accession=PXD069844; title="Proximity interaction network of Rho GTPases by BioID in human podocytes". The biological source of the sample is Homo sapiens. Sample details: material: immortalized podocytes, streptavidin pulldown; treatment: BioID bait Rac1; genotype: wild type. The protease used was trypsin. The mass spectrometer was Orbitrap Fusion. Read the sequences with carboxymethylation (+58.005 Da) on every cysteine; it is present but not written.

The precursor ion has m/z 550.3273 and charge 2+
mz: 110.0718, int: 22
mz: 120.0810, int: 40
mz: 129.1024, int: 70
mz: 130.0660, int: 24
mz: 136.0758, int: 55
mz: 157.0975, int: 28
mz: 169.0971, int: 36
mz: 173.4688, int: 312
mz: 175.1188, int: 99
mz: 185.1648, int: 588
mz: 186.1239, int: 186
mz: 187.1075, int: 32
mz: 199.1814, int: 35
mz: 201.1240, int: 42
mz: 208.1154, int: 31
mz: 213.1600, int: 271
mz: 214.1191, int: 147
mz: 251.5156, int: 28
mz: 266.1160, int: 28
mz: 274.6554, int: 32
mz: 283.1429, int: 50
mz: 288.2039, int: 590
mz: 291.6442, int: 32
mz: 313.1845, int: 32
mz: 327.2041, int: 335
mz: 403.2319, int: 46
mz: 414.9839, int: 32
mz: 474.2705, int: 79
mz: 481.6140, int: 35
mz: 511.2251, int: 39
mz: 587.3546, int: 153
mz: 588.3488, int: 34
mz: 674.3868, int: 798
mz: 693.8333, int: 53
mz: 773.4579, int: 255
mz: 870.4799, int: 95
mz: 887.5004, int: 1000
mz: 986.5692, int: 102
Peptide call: IVNVSLADLR (high)
Modifications: none
Elemental formula: C48H86N14O15
Monoisotopic mass: 1098.6397 Da
Precursor mass error: +0.3 ppm
Matched intensity: 83%
From protein: Pleckstrin homology domain-containing family A member 5 (PLEKHA5, Q9HAU0)
Taxon: Homo sapiens
Order not fixed by the main ion series: none
Labelled peaks: y1 = 175.1188, y2 = 288.2039, y3 = 403.2319, y4 = 474.2705, y5 = 587.3546, y6 = 674.3868, y7 = 773.4579, y8 = 887.5004, y9 = 986.5692, b2 = 213.1600, b3 = 327.2041, y8-NH3 = 870.4799, a2 = 185.1648, internal-VS-H2O = 169.0971, internal-VN-CO = 186.1239, internal-VS = 187.1075, internal-SL = 201.1240, internal-VN = 214.1191